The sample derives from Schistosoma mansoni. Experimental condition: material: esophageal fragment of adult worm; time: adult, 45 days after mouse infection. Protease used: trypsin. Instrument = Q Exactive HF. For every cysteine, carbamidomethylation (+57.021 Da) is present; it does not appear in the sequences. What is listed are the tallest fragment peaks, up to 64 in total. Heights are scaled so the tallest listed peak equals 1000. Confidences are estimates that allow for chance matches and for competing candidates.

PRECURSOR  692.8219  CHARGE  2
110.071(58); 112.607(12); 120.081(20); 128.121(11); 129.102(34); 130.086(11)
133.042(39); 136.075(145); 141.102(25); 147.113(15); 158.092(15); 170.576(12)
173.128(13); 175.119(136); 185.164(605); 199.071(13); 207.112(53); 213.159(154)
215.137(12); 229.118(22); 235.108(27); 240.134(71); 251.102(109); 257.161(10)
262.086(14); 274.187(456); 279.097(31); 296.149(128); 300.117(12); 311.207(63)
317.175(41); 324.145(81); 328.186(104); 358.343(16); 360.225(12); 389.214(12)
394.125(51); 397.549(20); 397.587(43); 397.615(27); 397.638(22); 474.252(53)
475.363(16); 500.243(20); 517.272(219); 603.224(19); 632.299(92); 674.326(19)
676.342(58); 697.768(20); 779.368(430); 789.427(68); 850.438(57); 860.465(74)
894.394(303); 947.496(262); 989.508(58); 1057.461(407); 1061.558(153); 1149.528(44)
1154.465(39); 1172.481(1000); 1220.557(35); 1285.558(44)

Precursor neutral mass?
The calculation (m/z − 1.00728) × 2 returns 1383.629 Da.

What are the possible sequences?
VIDYDFDQDVR (confidence 0.99)

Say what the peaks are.
1172.48: y9, 185.16: a2, 274.19: y2, 779.37: y6, 1057.46: y8, 894.39: y7, 517.27: y4, 213.16: b2, 136.08: Imm-Y, 175.12: y1, 251.10: int DY-CO, 328.19: b3, 632.30: y5, 394.13: int DYD, 1285.56: y10, 1154.47: y9-H2O, 279.10: int DY, 229.12: int ID, 500.24: y4-NH3, 120.08: Imm-F, 158.09: y1-NH3, 389.21: y3, 257.16: y2-NH3

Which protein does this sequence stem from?
Serine/threonine-protein phosphatase 4 regulatory subunit 4-like (A0A5K4F325), residues 726 to 736.